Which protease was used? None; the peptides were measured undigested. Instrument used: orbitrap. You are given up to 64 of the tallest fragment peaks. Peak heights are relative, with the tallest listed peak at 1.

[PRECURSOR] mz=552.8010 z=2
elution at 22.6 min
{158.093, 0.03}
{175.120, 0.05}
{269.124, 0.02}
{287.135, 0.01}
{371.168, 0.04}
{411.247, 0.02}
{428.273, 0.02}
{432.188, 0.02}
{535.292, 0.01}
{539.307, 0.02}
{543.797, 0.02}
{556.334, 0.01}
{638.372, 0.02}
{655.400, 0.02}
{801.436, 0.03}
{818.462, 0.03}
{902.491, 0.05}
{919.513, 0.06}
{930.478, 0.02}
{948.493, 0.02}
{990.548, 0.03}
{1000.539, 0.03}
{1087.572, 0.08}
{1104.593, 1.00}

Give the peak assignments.
175.120: y1 +R, 428.273: y3 +PR, 556.334: y4 +Q, 655.400: y5 +V, 818.462: y6 +Y, 919.513: y7 +T, 990.548: y8 +A, 287.135: b3 +NAT, 930.478: b8, 411.247: y3-NH3, 539.307: y4-NH3, 638.372: y5-NH3, 801.436: y6-NH3, 902.491: y7-NH3, 269.124: b3-H2O, 432.188: b4-H2O, 158.093: a2, 543.797: p-H2O^2, 1104.593: p

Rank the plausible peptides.
NATYVQPRR
Conf.: 0.99